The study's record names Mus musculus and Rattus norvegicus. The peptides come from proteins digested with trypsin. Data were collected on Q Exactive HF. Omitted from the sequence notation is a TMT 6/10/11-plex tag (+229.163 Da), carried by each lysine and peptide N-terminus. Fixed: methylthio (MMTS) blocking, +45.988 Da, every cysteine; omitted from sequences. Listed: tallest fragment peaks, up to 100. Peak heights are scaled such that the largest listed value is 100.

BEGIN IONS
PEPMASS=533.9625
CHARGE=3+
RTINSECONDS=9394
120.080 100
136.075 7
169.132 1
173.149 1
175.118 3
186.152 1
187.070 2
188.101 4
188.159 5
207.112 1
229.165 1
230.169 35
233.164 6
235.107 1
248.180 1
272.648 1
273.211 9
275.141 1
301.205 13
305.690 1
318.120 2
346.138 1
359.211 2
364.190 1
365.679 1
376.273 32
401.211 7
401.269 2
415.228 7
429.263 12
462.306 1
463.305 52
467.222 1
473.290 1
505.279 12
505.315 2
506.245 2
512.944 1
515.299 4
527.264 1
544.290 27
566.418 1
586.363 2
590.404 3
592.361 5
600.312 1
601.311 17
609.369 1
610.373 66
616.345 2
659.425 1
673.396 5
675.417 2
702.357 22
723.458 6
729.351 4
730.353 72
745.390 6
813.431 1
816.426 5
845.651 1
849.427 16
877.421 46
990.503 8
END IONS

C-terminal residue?
K = lysine.

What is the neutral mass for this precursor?
Take the m/z, subtract 1.00728, multiply what remains by 3, and you get 1598.866 Da.

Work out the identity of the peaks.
{"376.273": "y1", "463.305": "y2", "610.373": "y3", "305.690": "y3++", "723.458": "y4", "301.205": "b1", "429.263": "b2", "544.290": "b3", "601.311": "b4", "730.353": "b5", "877.421": "b6", "990.503": "b7", "592.361": "y3-H2O", "527.264": "b3-NH3", "273.211": "a1", "401.269": "a2", "702.357": "a5", "849.427": "a6", "187.070": "internal-GE", "207.112": "internal-FS-CO", "235.107": "internal-FS", "120.080": "imm. F", "230.169": "cleaved tag"}

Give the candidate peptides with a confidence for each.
{"AQDGEFIFSK": "99%"}

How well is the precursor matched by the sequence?
By calculation the m/z is 533.9643, which means an error of -3.3 ppm.

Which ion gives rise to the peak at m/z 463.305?
At m/z 463.305: y2, corresponding to the last 2 residues (SK), charge 1+.